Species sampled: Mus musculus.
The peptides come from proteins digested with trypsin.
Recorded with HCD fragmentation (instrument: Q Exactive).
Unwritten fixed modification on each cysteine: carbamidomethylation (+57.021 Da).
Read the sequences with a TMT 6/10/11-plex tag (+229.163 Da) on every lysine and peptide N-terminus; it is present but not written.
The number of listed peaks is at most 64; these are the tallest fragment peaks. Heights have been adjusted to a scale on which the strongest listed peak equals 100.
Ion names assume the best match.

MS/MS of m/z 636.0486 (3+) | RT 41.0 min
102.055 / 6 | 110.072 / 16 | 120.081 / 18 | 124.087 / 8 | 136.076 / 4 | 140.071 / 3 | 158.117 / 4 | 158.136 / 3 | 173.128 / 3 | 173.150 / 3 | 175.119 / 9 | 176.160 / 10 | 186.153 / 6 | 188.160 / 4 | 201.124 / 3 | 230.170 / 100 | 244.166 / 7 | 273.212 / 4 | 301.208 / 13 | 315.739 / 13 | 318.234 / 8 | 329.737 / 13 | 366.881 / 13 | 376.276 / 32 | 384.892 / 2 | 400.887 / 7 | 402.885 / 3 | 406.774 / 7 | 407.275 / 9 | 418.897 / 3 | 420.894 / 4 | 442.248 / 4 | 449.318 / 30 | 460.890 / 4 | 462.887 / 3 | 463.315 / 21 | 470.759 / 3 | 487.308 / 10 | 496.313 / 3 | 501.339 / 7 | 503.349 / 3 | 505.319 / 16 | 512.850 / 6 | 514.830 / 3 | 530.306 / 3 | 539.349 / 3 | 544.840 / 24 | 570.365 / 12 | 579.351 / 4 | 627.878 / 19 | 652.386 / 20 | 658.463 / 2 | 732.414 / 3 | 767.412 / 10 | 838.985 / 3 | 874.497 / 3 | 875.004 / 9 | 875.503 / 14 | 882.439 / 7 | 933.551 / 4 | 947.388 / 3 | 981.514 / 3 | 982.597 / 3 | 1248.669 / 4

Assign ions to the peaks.
Imm-E (102.06); Imm-F (120.08); tag ion (230.17); a1 (273.21); b1 (301.21); b2(2+) (329.74); y1 (376.28); b4(2+) (406.77); b5(2+) (463.32); y2-H2O (487.31); y2 (505.32); b6(2+) (512.85); b7(2+) (570.37); b8(2+) (627.88); y3 (652.39); b2 (658.46); y4 (767.41); y5 (882.44); y6 (981.51); y9 (1248.67)

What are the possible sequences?
AKPGLVDDFEK [99%]

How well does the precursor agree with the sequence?
The theoretical value, m/z 636.0466, yields a relative error of +3.1 ppm.

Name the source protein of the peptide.
ATP synthase peripheral stalk subunit d, mitochondrial (Atp5pd, Q9DCX2), residues 62 to 72.

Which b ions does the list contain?
b1, b2, b4, b5, b6, b7 and b8.

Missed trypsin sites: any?
Count: 0.